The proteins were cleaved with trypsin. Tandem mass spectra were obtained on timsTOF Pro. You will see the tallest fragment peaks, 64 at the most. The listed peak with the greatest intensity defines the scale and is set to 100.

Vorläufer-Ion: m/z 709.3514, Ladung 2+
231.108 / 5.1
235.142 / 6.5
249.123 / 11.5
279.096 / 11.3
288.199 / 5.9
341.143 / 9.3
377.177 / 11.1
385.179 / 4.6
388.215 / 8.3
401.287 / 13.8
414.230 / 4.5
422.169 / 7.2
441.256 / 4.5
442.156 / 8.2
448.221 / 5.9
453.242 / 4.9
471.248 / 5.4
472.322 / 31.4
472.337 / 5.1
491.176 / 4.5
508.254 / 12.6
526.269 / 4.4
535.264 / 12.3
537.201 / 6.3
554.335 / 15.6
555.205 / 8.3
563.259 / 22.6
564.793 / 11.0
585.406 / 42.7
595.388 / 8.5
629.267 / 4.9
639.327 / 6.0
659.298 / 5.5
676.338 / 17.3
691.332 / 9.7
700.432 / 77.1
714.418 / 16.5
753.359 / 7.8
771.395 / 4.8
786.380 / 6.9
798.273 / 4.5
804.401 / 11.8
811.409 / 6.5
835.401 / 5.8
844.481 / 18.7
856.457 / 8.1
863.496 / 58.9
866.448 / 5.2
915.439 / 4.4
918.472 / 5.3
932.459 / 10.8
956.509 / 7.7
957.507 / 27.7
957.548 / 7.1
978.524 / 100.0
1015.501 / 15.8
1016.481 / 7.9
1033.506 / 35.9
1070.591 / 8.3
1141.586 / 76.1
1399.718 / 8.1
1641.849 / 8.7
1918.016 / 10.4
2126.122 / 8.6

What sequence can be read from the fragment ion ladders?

Neutral mass 1416.688 Da (precursor m/z 709.3514, 2+).

We read the y series from the C-terminus, starting from water plus a proton (19.018):
y2 288.199: +269.181 = a mass that would fit L/I + R
y3 401.287: +113.088 = L/I
y4 472.322: +71.035 = A
y5 585.406: +113.084 = L/I
y6 700.432: +115.026 = D
y7 863.496: +163.064 = Y
y8 978.524: +115.028 = D
y9 1141.586: +163.062 = Y
Remainder from the last y ion to MH+: 276.11 = a mass that would fit E + F

Sequence with mass gaps: <gap 276.11>YDYDLAL<gap 269.181>. I and L are not distinguished.

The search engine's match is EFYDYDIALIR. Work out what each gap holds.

EF weighs 276.111, for the gap of 276.11.
IR weighs 269.185, for the gap of 269.181.
Whole peptide: calculated 1416.693 Da, measured 1416.688.

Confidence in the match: 0.99
Marked peaks:
mz,ion
249.123,a2
279.096,int YD
288.199,y2
401.287,y3
422.169,b3-H2O
442.156,int YDY
472.322,y4
537.201,b4-H2O
555.205,b4
585.406,y5
700.432,y6
863.496,y7
978.524,y8
1141.586,y9